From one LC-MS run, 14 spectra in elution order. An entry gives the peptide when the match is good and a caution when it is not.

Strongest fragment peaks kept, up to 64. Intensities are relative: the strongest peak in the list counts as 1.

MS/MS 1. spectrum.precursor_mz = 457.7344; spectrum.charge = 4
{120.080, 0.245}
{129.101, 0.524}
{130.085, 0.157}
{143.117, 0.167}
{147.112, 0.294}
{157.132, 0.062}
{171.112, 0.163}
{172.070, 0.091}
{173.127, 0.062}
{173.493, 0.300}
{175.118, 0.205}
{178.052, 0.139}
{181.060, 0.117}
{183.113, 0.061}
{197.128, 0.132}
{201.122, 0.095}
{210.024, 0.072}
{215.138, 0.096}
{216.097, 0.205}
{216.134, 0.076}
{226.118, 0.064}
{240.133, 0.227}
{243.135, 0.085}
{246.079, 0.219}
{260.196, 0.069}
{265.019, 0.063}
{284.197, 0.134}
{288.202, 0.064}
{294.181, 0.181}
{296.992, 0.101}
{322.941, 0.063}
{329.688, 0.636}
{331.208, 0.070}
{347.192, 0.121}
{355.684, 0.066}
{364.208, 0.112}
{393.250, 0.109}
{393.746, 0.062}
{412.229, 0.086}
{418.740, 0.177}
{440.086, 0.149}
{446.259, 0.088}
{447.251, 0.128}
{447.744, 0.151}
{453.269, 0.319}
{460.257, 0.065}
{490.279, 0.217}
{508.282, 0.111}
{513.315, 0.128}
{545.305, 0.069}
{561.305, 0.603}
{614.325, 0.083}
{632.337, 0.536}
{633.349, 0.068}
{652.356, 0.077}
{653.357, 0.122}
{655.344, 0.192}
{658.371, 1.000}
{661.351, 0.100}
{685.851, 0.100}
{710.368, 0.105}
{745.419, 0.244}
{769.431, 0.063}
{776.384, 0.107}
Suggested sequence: SQLESKEN[+0.9840]QKFDVFK
Estimated confidence: high, 85%
Lower-ranked matches: SQLESKENQ[+0.9840]KFDVFK [very low, 5%]
Same sequence; the site is what is uncertain.
Chemical formula: C81H126N20O28
Theoretical neutral mass: 1826.9050 Da
Stretches of unproven order: S1-Q2, L3-E4, S5-K10
Ion assignments, assuming the first: 147.112 -> y1 | 294.181 -> y2 | 393.250 -> y3 | 197.128 -> y3(2+) | 508.282 -> y4 | 655.344 -> y5 | 685.851 -> y11(2+) | 216.097 -> b2 | 129.101 -> y1-H2O | 130.085 -> y1-NH3 | 447.251 -> y7-H2O(2+) | 447.744 -> y7-NH3(2+) | 120.080 -> F immonium

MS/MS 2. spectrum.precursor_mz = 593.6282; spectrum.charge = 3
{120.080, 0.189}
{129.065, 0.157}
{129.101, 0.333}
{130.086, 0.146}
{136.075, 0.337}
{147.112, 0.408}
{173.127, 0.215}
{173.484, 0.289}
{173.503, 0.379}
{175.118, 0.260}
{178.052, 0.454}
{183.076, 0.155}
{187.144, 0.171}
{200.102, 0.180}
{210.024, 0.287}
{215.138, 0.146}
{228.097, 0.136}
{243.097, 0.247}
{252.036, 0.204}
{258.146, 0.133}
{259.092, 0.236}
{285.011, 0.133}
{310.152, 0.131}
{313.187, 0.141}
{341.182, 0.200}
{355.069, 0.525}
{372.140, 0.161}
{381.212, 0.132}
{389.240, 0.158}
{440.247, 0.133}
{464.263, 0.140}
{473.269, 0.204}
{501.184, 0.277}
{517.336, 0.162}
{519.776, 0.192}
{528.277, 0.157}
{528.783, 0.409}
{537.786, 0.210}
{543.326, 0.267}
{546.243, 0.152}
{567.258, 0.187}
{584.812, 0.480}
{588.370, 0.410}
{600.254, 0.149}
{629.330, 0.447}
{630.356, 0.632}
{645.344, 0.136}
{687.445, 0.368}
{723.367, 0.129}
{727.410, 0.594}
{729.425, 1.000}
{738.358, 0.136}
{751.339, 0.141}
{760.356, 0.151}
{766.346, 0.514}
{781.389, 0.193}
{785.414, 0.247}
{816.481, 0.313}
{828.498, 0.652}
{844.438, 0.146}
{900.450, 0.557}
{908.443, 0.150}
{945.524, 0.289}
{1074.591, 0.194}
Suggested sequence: AQTAHEGALN[+0.9840]GVTFYAK
Estimated confidence: very high, 99%
Lower-ranked matches: none
Chemical formula: C79H119N21O26
Theoretical neutral mass: 1777.8635 Da
Stretches of unproven order: A1-Q2, T3-A8, G11-V12, Y15-A16
Ion assignments: 147.112 -> y1 | 381.212 -> y3 | 528.277 -> y4 | 629.330 -> y5 | 785.414 -> y7 | 900.450 -> y8 | 200.102 -> b2 | 766.346 -> b8 | 129.101 -> y1-H2O | 130.086 -> y1-NH3 | 781.389 -> y15-H2O(2+) | 183.076 -> b2-NH3 | 567.258 -> b12-NH3(2+) | 258.146 -> internal GVT | 310.152 -> internal TAH | 120.080 -> F immonium | 136.075 -> Y immonium

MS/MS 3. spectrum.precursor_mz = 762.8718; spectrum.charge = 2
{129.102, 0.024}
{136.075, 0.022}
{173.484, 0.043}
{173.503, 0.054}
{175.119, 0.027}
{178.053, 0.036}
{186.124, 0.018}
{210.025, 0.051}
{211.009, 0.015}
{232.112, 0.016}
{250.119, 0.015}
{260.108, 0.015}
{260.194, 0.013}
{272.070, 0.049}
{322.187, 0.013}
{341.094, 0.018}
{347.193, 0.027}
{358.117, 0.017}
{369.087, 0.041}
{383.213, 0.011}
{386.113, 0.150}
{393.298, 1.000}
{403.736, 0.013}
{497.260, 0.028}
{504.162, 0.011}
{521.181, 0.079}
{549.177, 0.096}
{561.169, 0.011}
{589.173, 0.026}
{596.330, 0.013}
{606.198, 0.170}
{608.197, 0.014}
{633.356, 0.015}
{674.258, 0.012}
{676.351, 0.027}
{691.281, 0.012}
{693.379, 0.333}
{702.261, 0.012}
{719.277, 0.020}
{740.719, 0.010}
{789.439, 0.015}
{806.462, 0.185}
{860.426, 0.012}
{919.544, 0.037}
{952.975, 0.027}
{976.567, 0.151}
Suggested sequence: C[+57.0215]Q[-17.0265]NYGILPVNHAR
Estimated confidence: low, 55%
Lower-ranked matches: C[+57.0215]QN[-17.0265]YGILPVNHAR [very low, 20%]
Same sequence; the site is what is uncertain.
Ion assignments, assuming the first: 175.119 -> y1 | 383.213 -> y3 | 497.260 -> y4 | 596.330 -> y5 | 693.379 -> y6 | 347.193 -> y6(2+) | 806.462 -> y7 | 403.736 -> y7(2+) | 919.544 -> y8 | 976.567 -> y9 | 272.070 -> b2 | 386.113 -> b3 | 549.177 -> b4 | 606.198 -> b5 | 719.277 -> b6 | 676.351 -> y6-NH3 | 789.439 -> y7-NH3 | 369.087 -> b3-NH3 | 589.173 -> b5-NH3 | 702.261 -> b6-NH3 | 358.117 -> a3 | 521.181 -> a4 | 691.281 -> a6 | 136.075 -> Y immonium

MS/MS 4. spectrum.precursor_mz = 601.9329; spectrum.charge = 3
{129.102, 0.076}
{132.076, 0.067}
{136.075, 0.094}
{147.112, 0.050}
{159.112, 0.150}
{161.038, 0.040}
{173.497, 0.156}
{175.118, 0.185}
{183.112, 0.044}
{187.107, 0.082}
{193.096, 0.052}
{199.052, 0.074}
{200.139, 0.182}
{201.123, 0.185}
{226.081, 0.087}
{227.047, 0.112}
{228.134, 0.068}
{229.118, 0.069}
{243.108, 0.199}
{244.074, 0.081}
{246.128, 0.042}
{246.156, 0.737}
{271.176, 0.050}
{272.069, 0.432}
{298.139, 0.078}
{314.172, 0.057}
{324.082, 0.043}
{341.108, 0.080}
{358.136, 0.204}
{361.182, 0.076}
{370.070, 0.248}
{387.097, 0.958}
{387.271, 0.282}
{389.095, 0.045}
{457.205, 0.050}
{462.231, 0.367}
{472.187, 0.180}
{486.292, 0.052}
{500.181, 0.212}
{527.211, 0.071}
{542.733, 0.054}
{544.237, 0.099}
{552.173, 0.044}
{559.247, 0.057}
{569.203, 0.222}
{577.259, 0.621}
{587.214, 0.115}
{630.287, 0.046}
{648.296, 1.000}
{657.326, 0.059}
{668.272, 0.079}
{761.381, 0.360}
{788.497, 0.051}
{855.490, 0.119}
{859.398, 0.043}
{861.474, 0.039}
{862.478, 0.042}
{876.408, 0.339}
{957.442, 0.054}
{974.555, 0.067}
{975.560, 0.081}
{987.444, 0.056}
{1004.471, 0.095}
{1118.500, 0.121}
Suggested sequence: C[+57.0215]Q[-17.0265]DLSVNQDLADTDAR
Estimated confidence: moderate, 75%
Lower-ranked matches: none
Ion assignments: 175.118 -> y1 | 246.156 -> y2 | 361.182 -> y3 | 462.231 -> y4 | 577.259 -> y5 | 648.296 -> y6 | 761.381 -> y7 | 876.408 -> y8 | 1004.471 -> y9 | 1118.500 -> y10 | 272.069 -> b2 | 387.097 -> b3 | 500.181 -> b4 | 587.214 -> b5 | 559.247 -> y5-H2O | 630.287 -> y6-H2O | 987.444 -> y9-NH3 | 370.070 -> b3-NH3 | 569.203 -> b5-H2O | 668.272 -> b6-H2O | 244.074 -> a2 | 472.187 -> a4 | 159.112 -> internal SV-CO | 183.112 -> internal LS-H2O | 187.107 -> internal SV | 201.123 -> internal LS | 229.118 -> internal DL | 243.108 -> internal NQ | 358.136 -> internal NQD | 457.205 -> internal VNQD

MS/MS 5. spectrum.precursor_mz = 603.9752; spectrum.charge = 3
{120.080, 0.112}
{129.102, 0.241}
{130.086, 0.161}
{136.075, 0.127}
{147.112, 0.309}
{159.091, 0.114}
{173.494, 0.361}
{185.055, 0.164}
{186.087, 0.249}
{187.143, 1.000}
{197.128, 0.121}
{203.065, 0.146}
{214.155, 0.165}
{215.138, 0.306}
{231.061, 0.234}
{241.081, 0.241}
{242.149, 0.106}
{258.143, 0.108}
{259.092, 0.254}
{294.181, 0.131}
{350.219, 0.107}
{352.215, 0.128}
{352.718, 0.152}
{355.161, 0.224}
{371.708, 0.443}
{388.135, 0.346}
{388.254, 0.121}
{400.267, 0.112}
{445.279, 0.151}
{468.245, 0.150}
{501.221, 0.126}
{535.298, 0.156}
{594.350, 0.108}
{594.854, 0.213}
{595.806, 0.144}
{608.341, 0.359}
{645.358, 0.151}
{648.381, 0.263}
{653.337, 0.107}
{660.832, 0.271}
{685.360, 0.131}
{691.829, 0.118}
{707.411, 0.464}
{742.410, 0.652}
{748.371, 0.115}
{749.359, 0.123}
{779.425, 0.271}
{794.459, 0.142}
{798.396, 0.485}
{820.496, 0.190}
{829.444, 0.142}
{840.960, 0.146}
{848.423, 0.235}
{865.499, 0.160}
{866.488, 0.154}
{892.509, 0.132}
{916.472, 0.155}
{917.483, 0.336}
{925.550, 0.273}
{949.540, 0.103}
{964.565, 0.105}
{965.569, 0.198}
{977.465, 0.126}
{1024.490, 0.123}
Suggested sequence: unknown

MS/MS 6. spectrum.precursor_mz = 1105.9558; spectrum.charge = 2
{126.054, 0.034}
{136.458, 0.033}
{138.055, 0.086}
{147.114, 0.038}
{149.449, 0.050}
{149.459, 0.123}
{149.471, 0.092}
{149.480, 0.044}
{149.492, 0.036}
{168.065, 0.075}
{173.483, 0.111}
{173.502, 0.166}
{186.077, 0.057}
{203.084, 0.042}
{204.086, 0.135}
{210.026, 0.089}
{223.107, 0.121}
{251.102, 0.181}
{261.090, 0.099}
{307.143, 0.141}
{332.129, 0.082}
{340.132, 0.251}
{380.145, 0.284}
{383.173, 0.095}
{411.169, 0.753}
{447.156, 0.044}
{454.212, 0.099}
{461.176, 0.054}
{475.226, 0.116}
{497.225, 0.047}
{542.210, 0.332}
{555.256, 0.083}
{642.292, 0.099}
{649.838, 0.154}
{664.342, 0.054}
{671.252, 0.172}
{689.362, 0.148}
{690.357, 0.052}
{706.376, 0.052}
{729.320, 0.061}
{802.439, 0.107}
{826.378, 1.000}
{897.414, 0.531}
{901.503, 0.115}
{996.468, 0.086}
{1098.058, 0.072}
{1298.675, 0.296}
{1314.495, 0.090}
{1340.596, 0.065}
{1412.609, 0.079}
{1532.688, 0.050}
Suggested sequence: C[+39.9949]PVAMEEADDNVAPSSTFC[+57.0215]K
Estimated confidence: moderate, 70%
Lower-ranked matches: none
Ion assignments: 147.114 -> y1 | 307.143 -> y2 | 454.212 -> y3 | 555.256 -> y4 | 642.292 -> y5 | 729.320 -> y6 | 826.378 -> y7 | 897.414 -> y8 | 340.132 -> b3 | 411.169 -> b4 | 542.210 -> b5 | 671.252 -> b6 | 1314.495 -> b12 | 383.173 -> a4 | 203.084 -> internal AM | 261.090 -> internal ME | 332.129 -> internal AME

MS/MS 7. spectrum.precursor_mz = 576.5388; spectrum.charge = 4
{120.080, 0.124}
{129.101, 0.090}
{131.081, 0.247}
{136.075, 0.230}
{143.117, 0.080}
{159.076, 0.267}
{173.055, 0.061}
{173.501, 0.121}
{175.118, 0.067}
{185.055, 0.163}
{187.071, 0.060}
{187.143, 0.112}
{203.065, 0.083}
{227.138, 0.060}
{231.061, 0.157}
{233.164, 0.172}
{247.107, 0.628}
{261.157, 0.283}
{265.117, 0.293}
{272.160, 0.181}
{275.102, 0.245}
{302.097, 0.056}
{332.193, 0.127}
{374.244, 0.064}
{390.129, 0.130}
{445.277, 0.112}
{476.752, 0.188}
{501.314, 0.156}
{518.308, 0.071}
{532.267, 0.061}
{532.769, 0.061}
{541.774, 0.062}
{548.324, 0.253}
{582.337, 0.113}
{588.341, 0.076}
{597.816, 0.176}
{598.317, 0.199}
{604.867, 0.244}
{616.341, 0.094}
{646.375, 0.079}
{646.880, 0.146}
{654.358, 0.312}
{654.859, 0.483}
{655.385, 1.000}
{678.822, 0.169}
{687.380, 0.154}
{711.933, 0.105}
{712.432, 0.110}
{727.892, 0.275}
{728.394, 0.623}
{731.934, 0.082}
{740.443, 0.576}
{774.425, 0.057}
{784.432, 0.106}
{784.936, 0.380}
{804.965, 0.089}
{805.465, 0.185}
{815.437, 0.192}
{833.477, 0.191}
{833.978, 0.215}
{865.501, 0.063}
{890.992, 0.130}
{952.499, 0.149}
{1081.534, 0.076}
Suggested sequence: EYDDN[+0.9840]GEGITIFRPLHLANK
Estimated confidence: low, 40%
Lower-ranked matches: none
Ion assignments: 261.157 -> y2 | 131.081 -> y2(2+) | 332.193 -> y3 | 445.277 -> y4 | 582.337 -> y5 | 548.324 -> y9(2+) | 604.867 -> y10(2+) | 655.385 -> y11(2+) | 711.933 -> y12(2+) | 740.443 -> y13(2+) | 804.965 -> y14(2+) | 833.477 -> y15(2+) | 890.992 -> y16(2+) | 129.101 -> y1-H2O | 646.880 -> y11-NH3(2+) | 731.934 -> y13-NH3(2+) | 275.102 -> b2-H2O | 390.129 -> b3-H2O | 265.117 -> a2 | 159.076 -> internal GE-CO | 173.055 -> internal N[+0.9840]G | 187.071 -> internal GE | 203.065 -> internal DD-CO | 231.061 -> internal DD | 272.160 -> internal GIT | 302.097 -> internal N[+0.9840]GE | 518.308 -> internal TIFR | 120.080 -> F immonium | 136.075 -> Y immonium | 712.432 -> y12(2+) 13C | 833.978 -> y15(2+) 13C

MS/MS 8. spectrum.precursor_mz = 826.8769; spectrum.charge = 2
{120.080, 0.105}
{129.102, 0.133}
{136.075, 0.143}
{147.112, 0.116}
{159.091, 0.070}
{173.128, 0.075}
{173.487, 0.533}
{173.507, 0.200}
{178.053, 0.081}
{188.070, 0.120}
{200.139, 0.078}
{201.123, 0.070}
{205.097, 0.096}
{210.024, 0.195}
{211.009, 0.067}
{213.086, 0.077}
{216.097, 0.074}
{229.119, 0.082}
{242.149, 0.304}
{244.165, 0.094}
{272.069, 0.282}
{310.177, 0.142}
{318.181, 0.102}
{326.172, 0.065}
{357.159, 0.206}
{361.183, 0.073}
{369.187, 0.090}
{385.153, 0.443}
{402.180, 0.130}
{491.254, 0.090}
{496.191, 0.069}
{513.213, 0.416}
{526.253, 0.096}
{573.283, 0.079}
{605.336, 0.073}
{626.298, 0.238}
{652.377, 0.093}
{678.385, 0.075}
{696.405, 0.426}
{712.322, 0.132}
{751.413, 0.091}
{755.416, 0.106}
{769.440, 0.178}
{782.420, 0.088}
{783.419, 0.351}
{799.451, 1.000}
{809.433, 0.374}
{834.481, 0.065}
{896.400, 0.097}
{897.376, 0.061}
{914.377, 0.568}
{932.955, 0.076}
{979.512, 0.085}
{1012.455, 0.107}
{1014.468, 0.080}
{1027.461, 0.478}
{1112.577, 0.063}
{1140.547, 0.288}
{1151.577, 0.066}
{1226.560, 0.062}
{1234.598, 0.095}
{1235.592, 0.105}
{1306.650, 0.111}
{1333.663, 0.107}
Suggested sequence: C[+57.0215]QLQ[-17.0265]LLDSGESEYK
Estimated confidence: low, 50%
Lower-ranked matches: C[+57.0215]Q[-17.0265]LQLLDSGESEYK [very low, 25%]
Same sequence; the site is what is uncertain.
Ion assignments, assuming the first: 147.112 -> y1 | 310.177 -> y2 | 526.253 -> y4 | 712.322 -> y6 | 914.377 -> y8 | 1027.461 -> y9 | 1140.547 -> y10 | 402.180 -> b3 | 513.213 -> b4 | 626.298 -> b5 | 129.102 -> y1-H2O | 272.069 -> b2-NH3 | 385.153 -> b3-NH3 | 496.191 -> b4-NH3 | 136.075 -> Y immonium

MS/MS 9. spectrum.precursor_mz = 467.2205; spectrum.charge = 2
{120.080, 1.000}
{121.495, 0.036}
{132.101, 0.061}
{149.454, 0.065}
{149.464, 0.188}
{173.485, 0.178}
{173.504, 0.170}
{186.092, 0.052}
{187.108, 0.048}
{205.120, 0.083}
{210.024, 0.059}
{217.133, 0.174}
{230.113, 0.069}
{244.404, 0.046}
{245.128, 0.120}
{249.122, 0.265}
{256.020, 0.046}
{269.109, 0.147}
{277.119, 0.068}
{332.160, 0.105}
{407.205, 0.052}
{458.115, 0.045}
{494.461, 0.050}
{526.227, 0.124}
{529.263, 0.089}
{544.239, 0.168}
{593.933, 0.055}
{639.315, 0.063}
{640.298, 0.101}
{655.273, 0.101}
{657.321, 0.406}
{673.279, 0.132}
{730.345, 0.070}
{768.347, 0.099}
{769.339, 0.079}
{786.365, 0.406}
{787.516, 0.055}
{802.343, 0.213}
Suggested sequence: FEQFLDI plus a sodium ion in place of a proton (+21.982 Da), site not determined
Estimated confidence: high, 90%
Lower-ranked matches: none
Ion assignments: 132.101 -> y1 | 269.109 -> y2 | 529.263 -> y4 | 657.321 -> y5 | 786.365 -> y6 | 277.119 -> b2 | 802.343 -> b6 | 639.315 -> y5-H2O | 640.298 -> y5-NH3 | 768.347 -> y6-H2O | 769.339 -> y6-NH3 | 249.122 -> a2 | 526.227 -> internal QFLD[+21.9819] | 120.080 -> F immonium

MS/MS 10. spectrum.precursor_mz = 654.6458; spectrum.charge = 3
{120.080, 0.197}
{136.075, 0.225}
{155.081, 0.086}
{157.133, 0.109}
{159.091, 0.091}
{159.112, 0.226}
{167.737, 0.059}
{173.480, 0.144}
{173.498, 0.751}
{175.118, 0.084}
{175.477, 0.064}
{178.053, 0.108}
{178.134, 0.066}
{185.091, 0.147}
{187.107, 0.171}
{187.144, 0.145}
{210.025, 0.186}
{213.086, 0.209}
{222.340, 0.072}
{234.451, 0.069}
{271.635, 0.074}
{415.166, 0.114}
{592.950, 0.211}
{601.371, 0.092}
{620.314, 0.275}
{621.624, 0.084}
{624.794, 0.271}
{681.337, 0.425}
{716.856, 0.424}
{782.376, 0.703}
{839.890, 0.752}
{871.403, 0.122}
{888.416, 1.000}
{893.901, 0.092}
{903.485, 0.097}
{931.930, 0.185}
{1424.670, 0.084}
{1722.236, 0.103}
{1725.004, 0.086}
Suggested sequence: unassigned

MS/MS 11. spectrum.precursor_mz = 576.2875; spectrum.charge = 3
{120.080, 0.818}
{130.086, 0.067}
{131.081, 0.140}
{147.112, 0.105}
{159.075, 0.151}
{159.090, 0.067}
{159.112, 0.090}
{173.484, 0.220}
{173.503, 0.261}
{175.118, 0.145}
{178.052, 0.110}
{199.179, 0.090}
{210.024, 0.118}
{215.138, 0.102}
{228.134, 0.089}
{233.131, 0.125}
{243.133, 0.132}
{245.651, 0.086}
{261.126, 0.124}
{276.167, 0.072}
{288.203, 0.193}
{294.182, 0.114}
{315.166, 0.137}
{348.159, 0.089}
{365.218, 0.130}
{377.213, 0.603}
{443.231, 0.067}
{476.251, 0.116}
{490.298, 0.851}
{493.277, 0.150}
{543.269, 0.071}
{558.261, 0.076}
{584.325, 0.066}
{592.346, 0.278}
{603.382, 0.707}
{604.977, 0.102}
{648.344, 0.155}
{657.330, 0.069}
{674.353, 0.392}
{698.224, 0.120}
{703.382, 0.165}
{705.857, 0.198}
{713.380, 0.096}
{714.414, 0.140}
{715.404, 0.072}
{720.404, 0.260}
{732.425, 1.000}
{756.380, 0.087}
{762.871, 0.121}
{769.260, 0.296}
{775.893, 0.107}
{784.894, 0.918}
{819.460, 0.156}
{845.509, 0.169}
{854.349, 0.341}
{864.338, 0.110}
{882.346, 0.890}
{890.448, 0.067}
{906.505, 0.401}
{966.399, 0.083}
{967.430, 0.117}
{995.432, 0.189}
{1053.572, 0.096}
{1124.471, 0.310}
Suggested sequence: GTGTDEDALIEILTTR + a sodium ion in place of a proton (+21.982 Da) (site open)
Estimated confidence: high, 90%
Lower-ranked matches: none
Ion assignments: 175.118 -> y1 | 276.167 -> y2 | 377.213 -> y3 | 490.298 -> y4 | 245.651 -> y4(2+) | 603.382 -> y5 | 732.425 -> y6 | 845.509 -> y7 | 648.344 -> y11(2+) | 705.857 -> y12(2+) | 756.380 -> y13(2+) | 784.894 -> y14(2+) | 159.075 -> b2 | 698.224 -> b7 | 769.260 -> b8 | 882.346 -> b9 | 995.432 -> b10 | 1124.471 -> b11 | 714.414 -> y6-H2O | 715.404 -> y6-NH3 | 775.893 -> y14-H2O(2+) | 864.338 -> b9-H2O | 131.081 -> a2 | 854.349 -> a9 | 967.430 -> a10 | 215.138 -> internal LT | 243.133 -> internal IE

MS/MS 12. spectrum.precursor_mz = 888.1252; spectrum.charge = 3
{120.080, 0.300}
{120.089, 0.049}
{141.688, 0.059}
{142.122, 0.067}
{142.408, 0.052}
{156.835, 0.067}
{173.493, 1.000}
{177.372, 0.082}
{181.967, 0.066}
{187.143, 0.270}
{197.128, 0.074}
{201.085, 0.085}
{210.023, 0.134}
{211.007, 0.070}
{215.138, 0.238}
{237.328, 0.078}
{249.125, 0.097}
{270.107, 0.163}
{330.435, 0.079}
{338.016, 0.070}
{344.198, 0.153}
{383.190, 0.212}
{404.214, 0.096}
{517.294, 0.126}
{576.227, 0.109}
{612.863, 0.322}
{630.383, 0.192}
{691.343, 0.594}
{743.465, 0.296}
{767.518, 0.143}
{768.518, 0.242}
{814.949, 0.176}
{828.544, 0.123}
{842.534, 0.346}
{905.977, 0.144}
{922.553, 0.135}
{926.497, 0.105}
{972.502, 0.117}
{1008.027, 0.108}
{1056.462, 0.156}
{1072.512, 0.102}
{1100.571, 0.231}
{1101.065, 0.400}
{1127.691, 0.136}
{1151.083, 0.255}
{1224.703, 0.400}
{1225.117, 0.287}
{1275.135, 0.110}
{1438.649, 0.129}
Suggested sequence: ITFTGEADQAPGVEPGDIVLLLQEK, carrying a sodium ion in place of a proton (+21.982 Da) at an undetermined site
Estimated confidence: low, 40%
Lower-ranked matches: none
Ion assignments: 404.214 -> y3 | 517.294 -> y4 | 630.383 -> y5 | 743.465 -> y6 | 842.534 -> y7 | 1224.703 -> y11 | 612.863 -> y11(2+) | 814.949 -> y15(2+) | 1100.571 -> y21(2+) | 1151.083 -> y22(2+) | 1275.135 -> y24(2+) | 215.138 -> b2 | 1438.649 -> b14 | 905.977 -> y17-NH3(2+) | 197.128 -> b2-H2O | 344.198 -> b3-H2O | 187.143 -> a2 | 201.085 -> internal EA | 249.125 -> internal TF | 270.107 -> internal PGD | 383.190 -> internal PGDI | 120.080 -> F immonium | 1101.065 -> y21(2+) 13C

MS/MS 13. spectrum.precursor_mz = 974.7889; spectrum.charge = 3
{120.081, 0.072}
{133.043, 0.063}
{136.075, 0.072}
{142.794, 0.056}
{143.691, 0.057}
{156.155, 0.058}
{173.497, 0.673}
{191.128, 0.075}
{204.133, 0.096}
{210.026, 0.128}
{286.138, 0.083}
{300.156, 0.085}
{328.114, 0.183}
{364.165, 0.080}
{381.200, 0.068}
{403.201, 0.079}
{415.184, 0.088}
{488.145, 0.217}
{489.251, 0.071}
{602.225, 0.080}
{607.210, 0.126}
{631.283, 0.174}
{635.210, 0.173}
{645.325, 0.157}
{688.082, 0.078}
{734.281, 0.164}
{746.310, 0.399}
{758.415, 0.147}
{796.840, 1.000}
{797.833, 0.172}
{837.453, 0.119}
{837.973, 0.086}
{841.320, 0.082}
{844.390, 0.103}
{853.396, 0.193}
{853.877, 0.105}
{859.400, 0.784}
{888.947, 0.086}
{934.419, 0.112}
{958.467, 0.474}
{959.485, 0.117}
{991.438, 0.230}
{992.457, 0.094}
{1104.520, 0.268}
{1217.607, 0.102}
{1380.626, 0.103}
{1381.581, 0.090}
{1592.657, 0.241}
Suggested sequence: VADSSPFASELLIPDDC[+57.0215]FVLDN[-17.0265]GLC[+57.0215]GK
Estimated confidence: low, 40%
Lower-ranked matches: none
Ion assignments: 204.133 -> y2 | 364.165 -> y3 | 631.283 -> y6 | 746.310 -> y7 | 859.400 -> y8 | 958.467 -> y9 | 1592.657 -> y14 | 796.840 -> y14(2+) | 853.396 -> y15(2+) | 286.138 -> b3 | 991.438 -> b10 | 1104.520 -> b11 | 1217.607 -> b12 | 844.390 -> b9-H2O | 328.114 -> internal PDD | 488.145 -> internal PDDC[+57.0215] | 635.210 -> internal PDDC[+57.0215]F | 645.325 -> internal PFASEL | 734.281 -> internal PDDC[+57.0215]FV | 120.081 -> F immonium | 133.043 -> C(cam) immonium

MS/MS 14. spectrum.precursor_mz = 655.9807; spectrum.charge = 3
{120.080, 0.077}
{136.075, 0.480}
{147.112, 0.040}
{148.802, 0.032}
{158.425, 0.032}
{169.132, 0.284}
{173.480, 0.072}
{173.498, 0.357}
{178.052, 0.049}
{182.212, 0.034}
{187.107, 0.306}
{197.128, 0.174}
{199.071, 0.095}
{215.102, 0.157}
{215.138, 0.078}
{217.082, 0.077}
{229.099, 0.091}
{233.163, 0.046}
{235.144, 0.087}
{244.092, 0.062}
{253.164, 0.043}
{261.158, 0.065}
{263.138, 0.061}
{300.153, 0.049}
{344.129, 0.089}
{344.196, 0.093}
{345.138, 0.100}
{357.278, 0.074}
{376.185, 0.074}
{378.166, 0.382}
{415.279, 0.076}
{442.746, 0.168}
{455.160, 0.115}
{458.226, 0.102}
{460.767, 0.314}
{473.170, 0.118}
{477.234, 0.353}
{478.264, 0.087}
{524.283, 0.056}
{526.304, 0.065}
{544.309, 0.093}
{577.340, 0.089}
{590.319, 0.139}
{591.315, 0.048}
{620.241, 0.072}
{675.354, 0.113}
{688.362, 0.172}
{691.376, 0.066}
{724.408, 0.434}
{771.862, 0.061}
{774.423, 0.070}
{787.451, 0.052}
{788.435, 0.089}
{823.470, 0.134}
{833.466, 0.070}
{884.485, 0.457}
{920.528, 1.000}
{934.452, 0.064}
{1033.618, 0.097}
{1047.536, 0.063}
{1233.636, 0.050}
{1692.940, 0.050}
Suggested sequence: C[+39.9949]LSEFLDAYPVENQGLK
Estimated confidence: low, 40%
Lower-ranked matches: none
Ion assignments: 147.112 -> y1 | 688.362 -> y6 | 884.485 -> y8 | 442.746 -> y8(2+) | 524.283 -> y9(2+) | 344.129 -> b3 | 473.170 -> b4 | 620.241 -> b5 | 455.160 -> b4-H2O | 229.099 -> a2 | 300.153 -> internal LDA | 376.185 -> internal FLD | 477.234 -> internal LSEF | 120.080 -> F immonium | 136.075 -> Y immonium

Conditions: Sample species: Mus musculus. The protein sample was treated with trypsin for digestion. Peptides were fragmented with HCD and the spectra were recorded on Orbitrap Fusion Lumos.